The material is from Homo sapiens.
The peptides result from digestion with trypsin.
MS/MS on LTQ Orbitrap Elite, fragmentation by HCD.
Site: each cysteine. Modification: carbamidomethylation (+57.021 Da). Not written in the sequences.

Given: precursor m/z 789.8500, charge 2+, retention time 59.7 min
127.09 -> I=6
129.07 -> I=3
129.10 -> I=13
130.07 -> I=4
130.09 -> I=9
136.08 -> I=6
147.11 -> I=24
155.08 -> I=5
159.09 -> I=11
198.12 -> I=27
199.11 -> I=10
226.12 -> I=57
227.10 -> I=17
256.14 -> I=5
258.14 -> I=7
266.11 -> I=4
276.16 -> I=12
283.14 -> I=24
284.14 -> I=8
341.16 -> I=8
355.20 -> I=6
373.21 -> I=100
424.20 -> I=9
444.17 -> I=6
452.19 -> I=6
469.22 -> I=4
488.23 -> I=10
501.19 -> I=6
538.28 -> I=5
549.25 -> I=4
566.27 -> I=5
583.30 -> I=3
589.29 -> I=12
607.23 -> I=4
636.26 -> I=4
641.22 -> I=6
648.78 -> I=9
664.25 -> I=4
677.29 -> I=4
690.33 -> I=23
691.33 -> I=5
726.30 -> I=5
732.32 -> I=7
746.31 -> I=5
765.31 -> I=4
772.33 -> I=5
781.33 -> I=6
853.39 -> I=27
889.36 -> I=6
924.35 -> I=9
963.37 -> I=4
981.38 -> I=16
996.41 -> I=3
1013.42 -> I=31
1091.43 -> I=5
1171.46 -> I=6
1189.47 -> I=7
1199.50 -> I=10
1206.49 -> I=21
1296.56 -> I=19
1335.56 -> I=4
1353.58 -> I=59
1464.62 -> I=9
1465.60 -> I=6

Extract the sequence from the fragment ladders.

Precursor m/z 789.8500, charge 2+, neutral mass 1577.685 Da.

Reading the y ions from the C-terminus, with water plus a proton (19.018) as the start:
y1 147.11: +128.09 = K
y2 276.16: +129.05 = E
y3 373.21: +97.05 = P
y4 488.23: +115.02 = D
y5 589.29: +101.06 = T
y6 690.33: +101.04 = T
y7 853.39: +163.06 = Y
y8 1013.42: +160.03 = C(+57.02)
y9 1199.50: +186.08 = W
y10 1296.56: +97.06 = P
y11 1353.58: +57.02 = G
Remaining mass between the last y ion and MH+: 225.11 = possibly P + Q

Starting from a proton (1.007), the b series reads from the N-terminus:
b2 226.12: +225.11 = possibly P + Q
b3 283.14: +57.02 = G
b5 566.27: +283.13 = possibly P + W
b6 726.30: +160.03 = C(+57.02)
b? 1206.49: +480.19 = residues not identified by this step
The gap from the last b ion to the whole peptide (MH+, less water) is 354.19, which corresponds to residues not identified by this step

These steps get as far as {225.11}GPWCYTTDPEK, leaving the gaps open.

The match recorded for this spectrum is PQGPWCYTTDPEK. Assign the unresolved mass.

PQ accounts for the 225.11 gap (calc. 225.111).
Its calculated mass is 1577.682 Da, and the precursor gives 1577.685.

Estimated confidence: confident
Labelled peaks: 127.09 is internal-GP-CO; 129.10 is y1-H2O; 130.09 is y1-NH3; 136.08 is imm. Y; 147.11 is y1; 155.08 is internal-GP; 159.09 is imm. W; 198.12 is a2; 199.11 is internal-PE-CO; 226.12 is b2; 227.10 is internal-PE; 256.14 is internal-PW-CO; 258.14 is y2-H2O; 266.11 is b3-NH3; 276.16 is y2; 283.14 is b3; 284.14 is internal-PW; 341.16 is internal-GPW; 355.20 is y3-H2O; 373.21 is y3; 444.17 is internal-PWC; 469.22 is internal-QGPW; 488.23 is y4; 501.19 is internal-GPWC; 538.28 is a5; 549.25 is b5-NH3; 566.27 is b5; 589.29 is y5; 607.23 is internal-PWCY; 648.78 is y10++; 677.29 is y11++; 690.33 is y6; 726.30 is b6; 732.32 is y12-H2O++; 781.33 is prec-NH3++; 853.39 is y7; 996.41 is y8-NH3; 1013.42 is y8; 1189.47 is b10-NH3; 1199.50 is y9; 1206.49 is b10; 1296.56 is y10; 1335.56 is y11-H2O; 1353.58 is y11; 1464.62 is y12-NH3